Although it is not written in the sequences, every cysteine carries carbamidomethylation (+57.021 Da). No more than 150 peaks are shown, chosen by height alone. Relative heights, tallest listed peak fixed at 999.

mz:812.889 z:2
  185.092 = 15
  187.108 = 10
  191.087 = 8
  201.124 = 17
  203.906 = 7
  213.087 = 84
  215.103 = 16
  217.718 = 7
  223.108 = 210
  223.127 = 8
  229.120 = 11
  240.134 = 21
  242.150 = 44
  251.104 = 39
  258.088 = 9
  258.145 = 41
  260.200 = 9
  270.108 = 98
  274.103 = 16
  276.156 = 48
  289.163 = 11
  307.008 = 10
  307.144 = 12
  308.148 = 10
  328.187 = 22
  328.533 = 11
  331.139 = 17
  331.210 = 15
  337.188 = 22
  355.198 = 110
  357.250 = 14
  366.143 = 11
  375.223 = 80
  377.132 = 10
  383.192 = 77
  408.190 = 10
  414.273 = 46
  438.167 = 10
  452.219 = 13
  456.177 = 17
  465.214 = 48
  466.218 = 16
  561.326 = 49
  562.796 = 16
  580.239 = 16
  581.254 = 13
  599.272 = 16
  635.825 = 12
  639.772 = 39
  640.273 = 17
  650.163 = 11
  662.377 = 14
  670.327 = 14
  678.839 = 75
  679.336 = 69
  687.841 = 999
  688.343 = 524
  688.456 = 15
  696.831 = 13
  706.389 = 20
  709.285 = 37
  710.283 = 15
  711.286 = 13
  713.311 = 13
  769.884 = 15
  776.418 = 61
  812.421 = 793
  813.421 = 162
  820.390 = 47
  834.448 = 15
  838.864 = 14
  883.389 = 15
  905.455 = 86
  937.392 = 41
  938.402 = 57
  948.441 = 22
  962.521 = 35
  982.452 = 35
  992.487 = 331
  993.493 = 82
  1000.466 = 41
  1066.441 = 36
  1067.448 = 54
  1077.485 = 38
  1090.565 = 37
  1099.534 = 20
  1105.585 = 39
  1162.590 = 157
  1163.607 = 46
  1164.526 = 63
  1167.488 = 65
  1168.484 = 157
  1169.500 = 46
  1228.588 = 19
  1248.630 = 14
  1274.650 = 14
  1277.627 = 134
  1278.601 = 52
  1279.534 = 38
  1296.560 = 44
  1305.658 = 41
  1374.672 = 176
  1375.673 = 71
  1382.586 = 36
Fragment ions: 276.156 [y2] | 375.223 [y3] | 561.326 [y5] | 662.377 [y6] | 776.418 [y7] | 905.455 [y8] | 992.487 [y9] | 1105.585 [y10] | 1162.590 [y11] | 1277.627 [y12] | 1374.672 [y13] | 687.841 [y13++] | 251.104 [b2] | 258.145 [y2-H2O] | 678.839 [y13-H2O++] | 223.108 [a2] | 185.092 [int PN(deam)-CO] | 187.108 [int SV] | 201.124 [int LS] | 213.087 [int PN(deam)] | 229.120 [int VE] | 270.108 [int PN(deam)G] | 328.187 [int VVE] | 383.192 [int PN(deam)GL] | 599.272 [int PN(deam)GLSE] | 679.336 [y13-H2O++ 13C] | 688.343 [y13++ 13C] | 993.493 [y9 13C] | 1375.673 [y13 13C]
Candidates, best first:
1. SYPN(deam)GLSENTSVVEK 0.99
Formula: C69H109N17O28
Calculated monoisotopic mass: 1623.7628 Da
Explained intensity: 55%
Protein match: Protein arginine N-methyltransferase 3 (PRMT3, O60678)
Protein's organism: Homo sapiens
Measured neutral mass: 1623.763 Da
Order taken from the database: S1-Y2, S11-V12, E14-K15

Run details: Source species: Homo sapiens. Sample conditions: run type: fraction series; material: cell lysate tryptic digest; method: 2D SCX-RP UHPLC-MS/MS, long gradients; fraction: SCX 10 mM salt step. Fragmented by HCD.